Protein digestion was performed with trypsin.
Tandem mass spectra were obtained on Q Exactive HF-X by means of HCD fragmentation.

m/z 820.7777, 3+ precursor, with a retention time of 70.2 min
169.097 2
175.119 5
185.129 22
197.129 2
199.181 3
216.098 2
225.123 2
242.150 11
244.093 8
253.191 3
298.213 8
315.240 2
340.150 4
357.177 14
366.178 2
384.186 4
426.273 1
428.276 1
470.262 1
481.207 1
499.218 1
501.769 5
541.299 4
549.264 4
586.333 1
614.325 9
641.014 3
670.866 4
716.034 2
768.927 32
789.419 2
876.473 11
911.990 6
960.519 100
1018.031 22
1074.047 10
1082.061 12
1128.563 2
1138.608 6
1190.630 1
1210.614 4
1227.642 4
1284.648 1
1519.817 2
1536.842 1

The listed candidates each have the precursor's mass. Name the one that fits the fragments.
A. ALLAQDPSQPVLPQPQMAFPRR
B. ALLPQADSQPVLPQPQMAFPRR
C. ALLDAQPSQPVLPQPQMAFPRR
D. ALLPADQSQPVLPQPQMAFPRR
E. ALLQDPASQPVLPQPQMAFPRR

E - ALLQDPASQPVLPQPQMAFPRR. In terms of matched b and y ions, the counts are 13 for A, 13 for B, 13 for C, 13 for D and 18 for E.

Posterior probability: 99%
Identified fragments: 169.097 internal PA | 175.119 y1 | 185.129 b2 | 197.129 internal PV | 216.098 internal SQ | 242.150 internal LQ | 244.093 internal QD | 298.213 b3 | 357.177 internal LQD | 384.186 internal PASQ | 426.273 b4 | 428.276 y3 | 470.262 internal LLQD | 501.769 y8^2+ | 541.299 b5 | 614.325 y10^2+ | 670.866 y11^2+ | 768.927 y13^2+ | 876.473 y15^2+ | 911.990 y16^2+ | 960.519 y17^2+ | 1018.031 y18^2+ | 1082.061 y19^2+ | 1138.608 y20^2+ | 1210.614 y10-17 | 1227.642 y10 | 1519.817 y13-17 | 1536.842 y13